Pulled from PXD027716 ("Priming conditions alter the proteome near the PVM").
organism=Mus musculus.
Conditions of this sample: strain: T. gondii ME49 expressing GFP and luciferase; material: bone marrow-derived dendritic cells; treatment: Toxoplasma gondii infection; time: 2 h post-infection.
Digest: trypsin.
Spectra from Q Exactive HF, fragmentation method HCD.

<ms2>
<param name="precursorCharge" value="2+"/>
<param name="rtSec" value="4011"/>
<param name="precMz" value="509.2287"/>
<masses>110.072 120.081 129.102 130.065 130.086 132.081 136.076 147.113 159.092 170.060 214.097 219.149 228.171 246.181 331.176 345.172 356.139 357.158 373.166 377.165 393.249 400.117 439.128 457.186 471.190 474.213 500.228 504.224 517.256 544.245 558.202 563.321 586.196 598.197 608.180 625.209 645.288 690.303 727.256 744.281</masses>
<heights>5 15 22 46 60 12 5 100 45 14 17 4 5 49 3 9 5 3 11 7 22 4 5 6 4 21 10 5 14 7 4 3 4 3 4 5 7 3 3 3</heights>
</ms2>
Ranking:
- WWTC[+47.9847]FVK - high, 90%
PTMs: trioxidation on C4
Monoisotopic mass: 1016.4426 Da
Mass error: +0.3 ppm
Share of listed intensity explained: 70%
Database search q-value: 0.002
Protein's organism: Mus musculus
Measured neutral mass: 1016.443 Da
Residues the ladder does not order: none
Ions assigned: {"147.113": "y1", "246.181": "y2", "393.249": "y3", "544.245": "y4", "645.288": "y5", "373.166": "b2", "474.213": "b3", "625.209": "b4", "129.102": "y1-H2O", "130.086": "y1-NH3", "228.171": "y2-H2O", "345.172": "a2", "500.228": "precursor-H2O²⁺", "400.117": "int. TC[+47.9847]F", "439.128": "int. WTC[+47.9847]", "586.196": "int. WTC[+47.9847]F", "120.081": "Imm-F", "159.092": "Imm-W"}